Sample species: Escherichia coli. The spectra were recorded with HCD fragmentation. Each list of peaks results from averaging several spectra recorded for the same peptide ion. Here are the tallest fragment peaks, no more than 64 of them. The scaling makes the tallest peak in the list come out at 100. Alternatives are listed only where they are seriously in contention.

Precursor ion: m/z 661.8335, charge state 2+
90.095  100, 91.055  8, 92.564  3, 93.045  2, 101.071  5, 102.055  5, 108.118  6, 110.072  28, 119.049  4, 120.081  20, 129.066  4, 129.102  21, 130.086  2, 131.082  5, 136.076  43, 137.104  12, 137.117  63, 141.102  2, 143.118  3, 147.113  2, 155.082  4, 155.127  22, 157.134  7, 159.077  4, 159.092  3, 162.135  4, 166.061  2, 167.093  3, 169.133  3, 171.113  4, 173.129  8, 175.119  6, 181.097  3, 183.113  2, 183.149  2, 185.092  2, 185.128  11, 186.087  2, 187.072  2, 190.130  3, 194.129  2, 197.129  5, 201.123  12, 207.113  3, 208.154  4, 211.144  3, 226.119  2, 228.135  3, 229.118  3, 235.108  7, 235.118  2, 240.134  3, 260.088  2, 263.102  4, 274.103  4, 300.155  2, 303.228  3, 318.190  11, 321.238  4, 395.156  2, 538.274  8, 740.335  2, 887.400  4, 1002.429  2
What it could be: {"K(+8.01)AIDFSDGYYK(+8.01)": "confident"}
Bonds covered: 7 of 10; Protein match: Glutamine-binding periplasmic protein (glnH, P0AEQ3)
Annotation:
| m/z | ion |
|---|---|
| 120.081 | F immonium |
| 136.076 | Y immonium |
| 137.117 | y1-H2O |
| 155.127 | y1 |
| 208.154 | b2 |
| 260.088 | internal SDG |
| 300.155 | internal AID |
| 303.228 | b3-H2O |
| 318.190 | y2 |
| 321.238 | b3 |
| 538.274 | y4 |
| 740.335 | y6 |
| 887.400 | y7 |
| 1002.429 | y8 |